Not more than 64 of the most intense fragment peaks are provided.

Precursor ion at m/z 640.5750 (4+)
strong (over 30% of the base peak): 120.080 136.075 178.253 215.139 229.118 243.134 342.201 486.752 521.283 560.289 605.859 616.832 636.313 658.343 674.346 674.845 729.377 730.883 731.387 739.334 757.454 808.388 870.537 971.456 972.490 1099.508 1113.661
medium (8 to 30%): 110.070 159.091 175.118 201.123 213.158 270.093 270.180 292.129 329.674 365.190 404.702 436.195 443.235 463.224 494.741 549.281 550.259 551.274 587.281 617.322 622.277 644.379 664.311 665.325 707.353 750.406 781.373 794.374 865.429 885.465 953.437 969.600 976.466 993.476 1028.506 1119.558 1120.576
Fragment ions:
y1 +R	175.118
y5	521.283
y6 +H	658.343
y6++	329.674
y7 +A	729.377
y7++	365.190
y9 +GV	885.465
y9++	443.235
y10 +S	972.490
y10++	486.752
y11 +F	1119.558
y11++	560.289
y12++ +L	616.832
y13++ +D	674.346
y14++ +L	730.883
b2 +(fo)-LK	270.180
b5 +DNH	636.313
b6 +A	707.353
b7 +T	808.388
b7++	404.702
b8 +Y	971.456
b9 +Q	1099.508
b9++	550.259
b11++ +LD	664.311
y11-H2O++	551.274
y13-H2O++	665.325
b8-H2O	953.437
internal LD-CO	201.123
internal LD	229.118
internal YQ	292.129
internal LDL	342.201
imm(H)	110.070
imm(F)	120.080
imm(Y)	136.075
y13++ isotope	674.845
y14++ isotope	731.387
Leading candidate: (fo)-LKDNHATYQLDLFSGVAHGFAAR (confidence 80%)
Neutral mass: 2558.271 Da

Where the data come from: Recorded for this sample: organism: Saccharomyces cerevisiae. Protein cleavage by trypsin. Fragment ions were generated by HCD.